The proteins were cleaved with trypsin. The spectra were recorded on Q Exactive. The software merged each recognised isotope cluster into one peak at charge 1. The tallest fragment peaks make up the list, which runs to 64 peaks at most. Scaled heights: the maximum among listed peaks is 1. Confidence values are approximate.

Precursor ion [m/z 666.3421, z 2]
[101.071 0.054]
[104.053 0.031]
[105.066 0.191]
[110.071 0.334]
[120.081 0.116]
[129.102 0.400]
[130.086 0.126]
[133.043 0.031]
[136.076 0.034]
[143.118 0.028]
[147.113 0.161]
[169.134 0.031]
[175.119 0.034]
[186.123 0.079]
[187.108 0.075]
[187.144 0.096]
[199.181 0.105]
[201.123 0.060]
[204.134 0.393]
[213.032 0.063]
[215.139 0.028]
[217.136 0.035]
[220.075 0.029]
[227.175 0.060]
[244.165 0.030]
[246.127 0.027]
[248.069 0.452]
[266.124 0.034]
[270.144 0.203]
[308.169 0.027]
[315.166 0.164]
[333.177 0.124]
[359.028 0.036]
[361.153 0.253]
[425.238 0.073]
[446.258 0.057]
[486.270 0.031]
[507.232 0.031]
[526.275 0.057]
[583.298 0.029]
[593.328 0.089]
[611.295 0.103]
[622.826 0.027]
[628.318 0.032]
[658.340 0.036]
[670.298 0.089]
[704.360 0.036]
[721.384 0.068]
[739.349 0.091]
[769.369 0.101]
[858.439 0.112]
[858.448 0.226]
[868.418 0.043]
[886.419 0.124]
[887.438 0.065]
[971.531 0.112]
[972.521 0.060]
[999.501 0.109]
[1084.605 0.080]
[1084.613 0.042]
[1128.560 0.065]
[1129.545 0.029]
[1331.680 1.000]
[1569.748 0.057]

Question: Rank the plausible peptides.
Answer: SC[+57.0215]ILHQFIEGK (confident, 99%)

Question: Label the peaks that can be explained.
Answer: 101.071 = imm Q | 110.071 = imm H | 120.081 = imm F | 129.102 = y_1-H2O | 130.086 = y_1-NH3 | 133.043 = imm C(cam) | 147.113 = y_1 | 186.123 = y_2-H2O | 187.108 = y_2-NH3 | 199.181 = internal-IL-CO | 204.134 = y_2 | 220.075 = a_2 | 227.175 = internal-IL | 248.069 = b_2 | 266.124 = internal-HQ | 315.166 = y_3-H2O | 333.177 = y_3 | 361.153 = b_3 | 446.258 = y_4 | 486.270 = y_8^2+ | 526.275 = internal-LHQF | 583.298 = a_5 | 593.328 = y_5 | 611.295 = b_5 | 622.826 = y_10^2+ | 704.360 = y_6-NH3 | 721.384 = y_6 | 739.349 = b_6 | 858.448 = y_7 | 868.418 = b_7-H2O | 886.419 = b_7 | 971.531 = y_8 | 999.501 = b_8 | 1084.613 = y_9 | 1128.560 = b_9 | 1331.680 = prec

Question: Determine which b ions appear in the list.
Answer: b2, b3, b5, b6, b7, b8 and b9.